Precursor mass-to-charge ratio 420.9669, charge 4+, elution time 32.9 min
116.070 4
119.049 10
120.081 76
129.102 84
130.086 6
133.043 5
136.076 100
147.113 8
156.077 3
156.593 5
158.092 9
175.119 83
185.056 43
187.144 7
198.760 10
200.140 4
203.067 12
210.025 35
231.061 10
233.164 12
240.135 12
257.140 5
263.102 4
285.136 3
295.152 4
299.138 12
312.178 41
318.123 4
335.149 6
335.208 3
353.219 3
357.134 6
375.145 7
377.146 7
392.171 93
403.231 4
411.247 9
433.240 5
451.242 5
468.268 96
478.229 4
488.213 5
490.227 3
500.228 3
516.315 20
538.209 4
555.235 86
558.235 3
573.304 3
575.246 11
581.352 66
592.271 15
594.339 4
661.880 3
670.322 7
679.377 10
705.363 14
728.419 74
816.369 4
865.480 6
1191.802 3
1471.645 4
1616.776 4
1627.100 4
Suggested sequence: DDEKLNTHFIGVHR (0.99)
Modified residues: none; Formula: C73H113N23O23; Calculated mass: 1679.8380 Da; Precursor error: +0.3 ppm; Explained intensity: 43%; Bond coverage: 8 of 13; Termini: one end was not made by the enzyme
Fragment assignments: 120.081 (immonium F), 156.593 (y2^2+), 158.092 (y1-NH3), 175.119 (y1), 203.067 (a2), 231.061 (b2), 257.140 (int(HF-CO)), 285.136 (int(HF)), 295.152 (y2-NH3), 312.178 (y2), 411.247 (y3), 433.240 (y7^2+), 451.242 (y4-NH3), 468.268 (y4), 500.228 (int(NTHF)), 581.352 (y5), 728.419 (y6), 816.369 (b7), 865.480 (y7)

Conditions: The sample comes from Schistosoma mansoni. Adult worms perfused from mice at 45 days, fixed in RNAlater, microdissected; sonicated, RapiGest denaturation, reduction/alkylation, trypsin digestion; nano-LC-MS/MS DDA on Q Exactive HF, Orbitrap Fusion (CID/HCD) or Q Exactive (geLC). The sample: material: esophageal fragment; time: adult, 45 days after mouse infection. Digested with trypsin.